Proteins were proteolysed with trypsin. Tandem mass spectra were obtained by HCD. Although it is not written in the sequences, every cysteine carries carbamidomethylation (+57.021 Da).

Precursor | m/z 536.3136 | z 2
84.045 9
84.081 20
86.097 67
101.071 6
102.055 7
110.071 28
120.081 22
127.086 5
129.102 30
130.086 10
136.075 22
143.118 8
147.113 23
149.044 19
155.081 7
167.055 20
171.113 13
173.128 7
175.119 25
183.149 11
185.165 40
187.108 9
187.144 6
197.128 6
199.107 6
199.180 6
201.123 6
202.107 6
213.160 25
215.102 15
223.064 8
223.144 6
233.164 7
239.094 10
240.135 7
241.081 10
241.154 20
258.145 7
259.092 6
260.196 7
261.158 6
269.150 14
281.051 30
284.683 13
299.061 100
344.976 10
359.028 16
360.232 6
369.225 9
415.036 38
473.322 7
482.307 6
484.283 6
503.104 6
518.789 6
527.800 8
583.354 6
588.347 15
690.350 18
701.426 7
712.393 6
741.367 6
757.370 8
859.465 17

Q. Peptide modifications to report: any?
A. No, none.

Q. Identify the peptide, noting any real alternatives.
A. VLFEVHSLK
Conf.: almost certain, 99%

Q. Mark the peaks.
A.
86.097 → Imm-L/I
185.165 → a2
129.102 → y1-H2O
110.071 → Imm-H
213.160 → b2
147.113 → y1
120.081 → Imm-F
84.081 → Imm-K-NH3
859.465 → y7
130.086 → y1-NH3
84.045 → Imm-E-H2O
527.800 → prec-NH3 2+
102.055 → Imm-E
260.196 → y2
360.232 → b3
484.283 → y4
712.393 → y6
583.354 → y5

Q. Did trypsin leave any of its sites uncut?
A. None present.

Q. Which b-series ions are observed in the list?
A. b2 and b3.

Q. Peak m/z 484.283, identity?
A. The signal at m/z 484.283 is annotated y4: the last 4 residues (HSLK), charge 1+.

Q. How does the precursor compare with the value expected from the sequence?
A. The error is +0.2 ppm relative to the theoretical m/z of 536.3135.